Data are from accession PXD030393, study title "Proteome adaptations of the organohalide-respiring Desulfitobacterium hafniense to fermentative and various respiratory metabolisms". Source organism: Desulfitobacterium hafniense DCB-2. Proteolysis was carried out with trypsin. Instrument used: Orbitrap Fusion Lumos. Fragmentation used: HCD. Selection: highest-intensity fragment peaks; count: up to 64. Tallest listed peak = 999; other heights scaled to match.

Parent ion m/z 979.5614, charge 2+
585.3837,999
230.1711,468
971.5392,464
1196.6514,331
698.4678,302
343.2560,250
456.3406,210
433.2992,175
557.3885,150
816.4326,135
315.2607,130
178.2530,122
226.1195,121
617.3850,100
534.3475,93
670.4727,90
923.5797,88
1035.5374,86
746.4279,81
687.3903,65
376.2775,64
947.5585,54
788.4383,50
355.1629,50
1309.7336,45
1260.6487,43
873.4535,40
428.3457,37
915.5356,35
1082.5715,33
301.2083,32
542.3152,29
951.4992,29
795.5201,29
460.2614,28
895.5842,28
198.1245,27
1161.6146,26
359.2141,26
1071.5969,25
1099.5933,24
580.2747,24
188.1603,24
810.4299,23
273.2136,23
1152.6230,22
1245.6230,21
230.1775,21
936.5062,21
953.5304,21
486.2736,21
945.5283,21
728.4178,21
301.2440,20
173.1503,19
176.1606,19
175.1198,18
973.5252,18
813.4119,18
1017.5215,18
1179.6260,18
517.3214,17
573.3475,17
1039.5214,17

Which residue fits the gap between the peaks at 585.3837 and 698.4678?
The observed gap, 113.0841, agrees with the residue mass of leucine or isoleucine (L/I), 113.0841.

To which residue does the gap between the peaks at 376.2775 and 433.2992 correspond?
Observed difference: 57.0217. Matching residue: glycine (G). Residue mass: 57.0215.

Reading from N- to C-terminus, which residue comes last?
Lysine (K)

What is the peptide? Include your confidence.
(+229.16)-LLEIPQPQEM(+15.99)TGK(+229.16), probability 99%

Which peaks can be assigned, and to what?
  198.1245 int PQ-CO
  226.1195 int PQ
  230.1711 cleaved tag
  315.2607 a1
  343.2560 b1
  355.1629 int PQE
  376.2775 y1
  428.3457 a2
  433.2992 y2
  456.3406 b2
  517.3214 y3-NH3
  534.3475 y3
  557.3885 a3
  580.2747 int PQPQE
  585.3837 b3
  617.3850 y4-CH4SO
  670.4727 a4
  698.4678 b4
  746.4279 y5-CH4SO
  795.5201 b5
  810.4299 y5
  895.5842 a6
  923.5797 b6
  947.5585 prec-CH4SO^2+
  971.5392 y7-CH4SO
  1017.5215 y7-H2O
  1035.5374 y7
  1099.5933 y8-CH4SO
  1196.6514 y9-CH4SO
  1260.6487 y9
  1309.7336 y10-CH4SO

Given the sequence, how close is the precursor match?
The m/z calculates to 979.5553, so the error is +6.3 ppm.

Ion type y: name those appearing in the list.
y1, y2, y3, y5, y7 and y9.